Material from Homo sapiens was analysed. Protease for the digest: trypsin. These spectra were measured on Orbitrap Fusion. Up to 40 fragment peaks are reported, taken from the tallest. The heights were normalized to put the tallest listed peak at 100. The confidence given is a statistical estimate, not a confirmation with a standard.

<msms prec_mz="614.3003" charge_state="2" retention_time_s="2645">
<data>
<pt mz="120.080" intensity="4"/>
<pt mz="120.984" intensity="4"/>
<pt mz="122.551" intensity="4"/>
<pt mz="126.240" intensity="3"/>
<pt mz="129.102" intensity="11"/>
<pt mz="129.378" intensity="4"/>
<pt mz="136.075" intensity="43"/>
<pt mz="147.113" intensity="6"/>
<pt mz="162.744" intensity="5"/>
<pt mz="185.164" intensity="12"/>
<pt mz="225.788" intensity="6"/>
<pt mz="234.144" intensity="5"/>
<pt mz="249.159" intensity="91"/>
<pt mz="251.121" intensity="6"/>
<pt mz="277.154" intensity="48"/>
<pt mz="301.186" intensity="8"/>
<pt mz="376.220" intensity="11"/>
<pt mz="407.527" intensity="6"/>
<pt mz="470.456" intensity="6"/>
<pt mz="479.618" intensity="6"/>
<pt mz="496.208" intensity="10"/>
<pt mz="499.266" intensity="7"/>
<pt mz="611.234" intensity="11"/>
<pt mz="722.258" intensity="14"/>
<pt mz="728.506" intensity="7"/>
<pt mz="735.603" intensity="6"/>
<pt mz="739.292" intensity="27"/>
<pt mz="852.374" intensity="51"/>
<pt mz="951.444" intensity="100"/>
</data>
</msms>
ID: YIVLQDTC[Carboxymethyl]SK
Probability: 0.99
Modifications: carboxymethylation on C8
Chemical formula: C53H86N12O19S
Monoisotopic mass: 1226.5853 Da
Intensity explained: 82%
Backbone bonds with an ion: 7 of 9
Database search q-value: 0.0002
Species: Homo sapiens
Explained peaks: y1-H2O+ at 129.102; immonium Y at 136.075; y1+ at 147.113; y2+ at 234.144; a2+ at 249.159; b2+ at 277.154; b3+ at 376.220; y4+ at 496.208; y5+ at 611.234; y6-NH3+ at 722.258; y6+ at 739.292; y7+ at 852.374; y8+ at 951.444